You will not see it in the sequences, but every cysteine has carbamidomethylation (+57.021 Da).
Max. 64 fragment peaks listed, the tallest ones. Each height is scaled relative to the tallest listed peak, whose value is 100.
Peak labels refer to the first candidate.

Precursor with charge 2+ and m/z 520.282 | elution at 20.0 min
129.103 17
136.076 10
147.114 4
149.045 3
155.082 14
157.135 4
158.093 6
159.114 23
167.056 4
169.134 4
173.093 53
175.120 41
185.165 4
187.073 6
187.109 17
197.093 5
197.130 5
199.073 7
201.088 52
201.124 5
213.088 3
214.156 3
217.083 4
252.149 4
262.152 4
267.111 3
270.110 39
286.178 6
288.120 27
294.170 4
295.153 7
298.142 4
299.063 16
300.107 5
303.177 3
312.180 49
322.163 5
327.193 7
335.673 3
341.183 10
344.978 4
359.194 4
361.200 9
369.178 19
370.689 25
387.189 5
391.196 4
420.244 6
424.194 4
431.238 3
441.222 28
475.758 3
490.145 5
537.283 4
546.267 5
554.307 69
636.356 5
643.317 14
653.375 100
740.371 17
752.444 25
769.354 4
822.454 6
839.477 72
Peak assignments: y1+ +R at 175.120; y2+ +H at 312.180; y3+ +E at 441.222; y4+ +L at 554.307; y5+ +V at 653.375; y5++ at 327.193; y6+ +V at 752.444; y7+ +S at 839.477; y7++ at 420.244; b2+ +AE at 201.088; b3+ +S at 288.120; b4+ +V at 387.189; y1-NH3+ at 158.093; y2-H2O+ at 294.170; y2-NH3+ at 295.153; y3-NH3+ at 424.194; y4-NH3+ at 537.283; y5-NH3+ at 636.356; y7-NH3+ at 822.454; y8-H2O++ at 475.758; b3-H2O+ at 270.110; b4-H2O+ at 369.178; a2+ at 173.093; a4+ at 359.194; internal SV-CO at 159.114; internal SV at 187.109; internal ES-H2O at 199.073; internal ES at 217.083; internal EH at 267.111; internal SVV at 286.178
Proposed peptide: AESVVLEHR
Assignment confidence: 99%
Bond coverage: 7 of 8 | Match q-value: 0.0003 | Taxon: Homo sapiens | Precursor neutral mass: 1038.549 Da | Order not fixed by the main ion series: A1-E2

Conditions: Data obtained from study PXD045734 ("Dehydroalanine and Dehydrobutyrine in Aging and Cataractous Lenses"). The sample is from Homo sapiens. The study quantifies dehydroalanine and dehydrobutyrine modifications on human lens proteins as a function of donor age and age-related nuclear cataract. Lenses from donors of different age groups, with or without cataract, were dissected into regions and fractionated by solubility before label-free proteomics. Conditions of this sample: material: lens fiber cells; extract: urea-insoluble fraction. Protease for the digest: trypsin. Instrument: Q Exactive, HCD.